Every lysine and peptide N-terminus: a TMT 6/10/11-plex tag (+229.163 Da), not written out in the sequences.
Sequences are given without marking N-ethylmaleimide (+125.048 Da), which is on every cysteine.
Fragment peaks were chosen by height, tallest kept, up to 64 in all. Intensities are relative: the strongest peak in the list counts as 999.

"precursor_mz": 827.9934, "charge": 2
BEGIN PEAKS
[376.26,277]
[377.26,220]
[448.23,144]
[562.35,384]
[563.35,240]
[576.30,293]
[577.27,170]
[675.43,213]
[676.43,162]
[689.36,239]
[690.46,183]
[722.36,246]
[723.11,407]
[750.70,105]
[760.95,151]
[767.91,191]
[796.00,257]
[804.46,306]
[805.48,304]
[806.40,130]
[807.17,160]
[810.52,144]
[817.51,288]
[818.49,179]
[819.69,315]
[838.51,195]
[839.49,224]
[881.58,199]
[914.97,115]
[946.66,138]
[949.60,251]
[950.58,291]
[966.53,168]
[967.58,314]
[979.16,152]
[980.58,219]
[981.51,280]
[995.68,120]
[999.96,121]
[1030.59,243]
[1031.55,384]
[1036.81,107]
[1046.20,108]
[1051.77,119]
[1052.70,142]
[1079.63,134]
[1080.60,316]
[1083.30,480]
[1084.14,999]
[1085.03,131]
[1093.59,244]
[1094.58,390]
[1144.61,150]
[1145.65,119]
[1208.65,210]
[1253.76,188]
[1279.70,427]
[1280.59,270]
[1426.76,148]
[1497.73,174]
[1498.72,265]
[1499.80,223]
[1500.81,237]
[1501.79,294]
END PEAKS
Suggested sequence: FAQLQYLWK [99%]
Mods: only the fixed ones | Molecular formula: C76[13C]8H125N15[15N]2O17 | Theoretical neutral mass: 1653.9648 Da | Matched intensity: 26% | Bond coverage: 8 of 8 | Protein's organism: Mus musculus | Order not fixed by the main ion series: none
What each peak is:
BEGIN PEAKS
[376.26,277] y1+
[377.26,220] b1+
[448.23,144] b2+
[562.35,384] y2+
[563.35,240] unknown
[576.30,293] b3+
[577.27,170] unknown
[675.43,213] y3+
[676.43,162] unknown
[689.36,239] b4+
[690.46,183] unknown
[722.36,246] unknown
[723.11,407] unknown
[750.70,105] unknown
[760.95,151] unknown
[767.91,191] unknown
[796.00,257] unknown
[804.46,306] unknown
[805.48,304] unknown
[806.40,130] unknown
[807.17,160] unknown
[810.52,144] unknown
[817.51,288] b5+
[818.49,179] b5+ isotope
[819.69,315] unknown
[838.51,195] y4+
[839.49,224] unknown
[881.58,199] unknown
[914.97,115] unknown
[946.66,138] unknown
[949.60,251] unknown
[950.58,291] unknown
[966.53,168] y5+
[967.58,314] unknown
[979.16,152] unknown
[980.58,219] b6+
[981.51,280] unknown
[995.68,120] unknown
[999.96,121] unknown
[1030.59,243] unknown
[1031.55,384] unknown
[1036.81,107] unknown
[1046.20,108] unknown
[1051.77,119] unknown
[1052.70,142] unknown
[1079.63,134] y6+
[1080.60,316] unknown
[1083.30,480] unknown
[1084.14,999] unknown
[1085.03,131] unknown
[1093.59,244] b7+
[1094.58,390] unknown
[1144.61,150] unknown
[1145.65,119] unknown
[1208.65,210] unknown
[1253.76,188] unknown
[1279.70,427] b8+
[1280.59,270] b8+ isotope
[1426.76,148] unknown
[1497.73,174] unknown
[1498.72,265] unknown
[1499.80,223] unknown
[1500.81,237] unknown
[1501.79,294] unknown
END PEAKS

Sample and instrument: The sample comes from Mus musculus. For digestion, trypsin was used. Acquisition: CID on LTQ Orbitrap Velos. MS2 resolution: low (0.5 m/z tolerance).